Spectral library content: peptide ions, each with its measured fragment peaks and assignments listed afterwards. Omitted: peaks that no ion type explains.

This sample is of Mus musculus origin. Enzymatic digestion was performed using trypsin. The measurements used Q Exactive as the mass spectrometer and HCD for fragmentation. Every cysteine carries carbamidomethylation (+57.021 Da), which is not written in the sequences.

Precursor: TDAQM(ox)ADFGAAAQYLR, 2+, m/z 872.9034
120.081,101 <F immonium>|136.075,108 <Y immonium>|175.118,353 <y1>|189.086,135 <a2>|200.102,257 <internal-AQ>|217.081,563 <b2>|219.079,109 <internal-M(ox)A>|270.107,113 <b3-H2O>
276.100,65 <internal-QM(ox)>|288.118,286 <b3>|288.202,134 <y2>|315.128,83 <internal-DAQ>|334.106,102 <internal-M(ox)AD>|347.137,87 <internal-AQM(ox)>|398.165,135 <b4-H2O>|416.177,203 <b4>
451.265,220 <y3>|462.163,71 <internal-DAQM(ox)>|563.212,76 <b5>|579.325,218 <y4>|650.360,317 <y5>|720.333,118 <y13-H2O++>|721.398,432 <y6>|792.436,264 <y7>
849.455,1000 <y8>|996.524,974 <y9>|1111.551,870 <y10>|1182.587,851 <y11>|1265.624,363 <y12-CH4SO>|1329.627,179 <y12>
Probability: 99%